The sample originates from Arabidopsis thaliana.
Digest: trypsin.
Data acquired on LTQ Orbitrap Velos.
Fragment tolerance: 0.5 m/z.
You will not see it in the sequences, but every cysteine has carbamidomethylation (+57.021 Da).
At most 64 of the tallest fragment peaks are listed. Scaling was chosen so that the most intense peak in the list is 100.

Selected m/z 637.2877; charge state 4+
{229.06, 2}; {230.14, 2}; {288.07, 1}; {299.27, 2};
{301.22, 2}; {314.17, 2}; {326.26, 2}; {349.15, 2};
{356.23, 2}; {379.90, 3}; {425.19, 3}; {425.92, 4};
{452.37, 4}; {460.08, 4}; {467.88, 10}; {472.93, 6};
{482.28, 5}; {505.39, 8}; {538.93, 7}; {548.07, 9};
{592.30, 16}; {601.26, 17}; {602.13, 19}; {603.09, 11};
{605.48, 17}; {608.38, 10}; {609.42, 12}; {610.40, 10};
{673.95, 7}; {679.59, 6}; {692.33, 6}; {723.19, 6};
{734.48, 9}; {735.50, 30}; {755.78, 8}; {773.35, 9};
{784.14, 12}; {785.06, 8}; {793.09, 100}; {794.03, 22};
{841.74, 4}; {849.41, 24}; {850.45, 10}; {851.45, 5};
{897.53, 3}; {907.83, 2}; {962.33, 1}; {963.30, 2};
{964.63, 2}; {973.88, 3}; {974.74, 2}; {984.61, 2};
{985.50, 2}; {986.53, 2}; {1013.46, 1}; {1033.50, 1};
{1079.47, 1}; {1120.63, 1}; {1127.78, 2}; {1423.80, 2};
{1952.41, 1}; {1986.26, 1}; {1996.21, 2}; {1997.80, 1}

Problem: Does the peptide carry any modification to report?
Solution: Nope.

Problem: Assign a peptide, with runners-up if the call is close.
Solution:
1. TKCDGGDDIDDVQSHSTDEPVKK	0.99

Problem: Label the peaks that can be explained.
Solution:
425.19 b8^2
505.39 b4
601.26 b6-18
734.48 b7
735.50 y13^2
773.35 y21^3
784.14 y14-18^2
793.09 y14^2
849.41 b8
850.45 b8 M+1
964.63 y17^2
973.88 b18^2